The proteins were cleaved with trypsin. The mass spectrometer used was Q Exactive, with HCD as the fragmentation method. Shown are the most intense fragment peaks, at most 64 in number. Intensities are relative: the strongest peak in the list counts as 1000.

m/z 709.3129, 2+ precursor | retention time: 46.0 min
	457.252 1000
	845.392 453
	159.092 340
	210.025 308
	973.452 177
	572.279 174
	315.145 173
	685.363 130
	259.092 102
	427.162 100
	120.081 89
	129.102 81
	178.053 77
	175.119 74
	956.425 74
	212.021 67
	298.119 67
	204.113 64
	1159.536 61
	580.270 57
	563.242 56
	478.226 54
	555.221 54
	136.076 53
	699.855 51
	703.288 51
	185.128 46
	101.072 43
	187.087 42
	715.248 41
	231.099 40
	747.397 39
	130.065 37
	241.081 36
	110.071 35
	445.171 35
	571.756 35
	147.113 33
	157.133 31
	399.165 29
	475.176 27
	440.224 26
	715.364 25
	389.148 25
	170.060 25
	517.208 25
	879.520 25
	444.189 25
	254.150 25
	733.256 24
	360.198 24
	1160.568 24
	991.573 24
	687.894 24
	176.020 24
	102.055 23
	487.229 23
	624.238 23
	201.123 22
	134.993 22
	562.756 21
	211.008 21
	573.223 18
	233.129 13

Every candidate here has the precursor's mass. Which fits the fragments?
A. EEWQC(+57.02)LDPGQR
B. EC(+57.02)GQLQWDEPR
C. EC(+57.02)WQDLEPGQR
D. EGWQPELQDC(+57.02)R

A

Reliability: 99%
Peak annotations:
Imm-Q: 101.072
a1: 102.055
Imm-W: 159.092
y1: 175.119
a2: 231.099
b2-H2O: 241.081
b2: 259.092
internal-WQ: 315.145
y3: 360.198
internal-C(+57.02)LD: 389.148
b3-H2O: 427.162
y4-NH3: 440.224
internal-EWQ: 444.189
b3: 445.171
y4: 457.252
internal-WQC(+57.02): 475.176
y8-H2O^2+: 478.226
y8^2+: 487.229
internal-QC(+57.02)LD: 517.208
b4-H2O: 555.221
y9-NH3^2+: 571.756
y5: 572.279
y9^2+: 580.270
y6: 685.363
b5-H2O: 715.248
b5: 733.256
y7: 845.392
y8-NH3: 956.425
y8: 973.452
y9: 1159.536